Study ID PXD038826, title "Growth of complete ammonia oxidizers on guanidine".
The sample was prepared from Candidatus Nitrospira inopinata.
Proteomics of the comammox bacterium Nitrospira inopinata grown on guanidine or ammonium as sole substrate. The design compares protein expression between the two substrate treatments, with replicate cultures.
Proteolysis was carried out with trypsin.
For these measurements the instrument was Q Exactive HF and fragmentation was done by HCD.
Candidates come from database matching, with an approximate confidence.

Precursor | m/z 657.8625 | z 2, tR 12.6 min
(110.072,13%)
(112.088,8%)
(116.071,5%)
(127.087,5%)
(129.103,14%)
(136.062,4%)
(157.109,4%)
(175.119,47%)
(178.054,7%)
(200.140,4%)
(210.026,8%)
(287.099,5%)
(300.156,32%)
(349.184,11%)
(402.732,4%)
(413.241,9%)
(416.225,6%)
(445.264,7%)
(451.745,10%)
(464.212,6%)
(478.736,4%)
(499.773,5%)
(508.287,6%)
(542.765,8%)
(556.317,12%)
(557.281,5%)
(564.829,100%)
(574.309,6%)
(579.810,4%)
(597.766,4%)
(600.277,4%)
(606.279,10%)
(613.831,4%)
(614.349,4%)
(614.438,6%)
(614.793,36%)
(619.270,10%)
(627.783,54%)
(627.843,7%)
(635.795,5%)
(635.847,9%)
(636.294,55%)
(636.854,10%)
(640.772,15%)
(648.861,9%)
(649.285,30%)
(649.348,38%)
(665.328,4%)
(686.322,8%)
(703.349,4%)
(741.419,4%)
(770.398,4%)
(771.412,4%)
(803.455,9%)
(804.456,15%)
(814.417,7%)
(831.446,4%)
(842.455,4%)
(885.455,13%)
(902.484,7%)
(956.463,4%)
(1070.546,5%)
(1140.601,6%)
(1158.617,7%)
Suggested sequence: ADLLAKEENRR (near certain, 99%)
Mods: none
Bonds covered: 8 of 10
Species: Candidatus Nitrospira
Order not fixed by the main ion series: A1-D2, N9-R10
Explained peaks: 564.829: y(9)++ | 175.119: y(1) | 649.348: parent-NH3++ | 300.156: b(3) | 885.455: y(7)-NH3 | 556.317: y(9)-NH3++ | 451.745: y(7)++ | 648.861: parent-H2O++ | 413.241: b(4) | 686.322: y(5)-NH3 | 112.088: immonium R-NH3 | 445.264: y(3) | 902.484: y(7) | 814.417: y(6)-NH3 | 508.287: y(8)++ | 574.309: y(4) | 1140.601: b(10) | 416.225: y(6)++ | 499.773: y(8)-NH3++ | 557.281: y(4)-NH3 | 741.419: b(7) | 831.446: y(6) | 200.140: int(AK) | 157.109: y(1)-H2O | 613.831: y(10)-NH3++ | 703.349: y(5)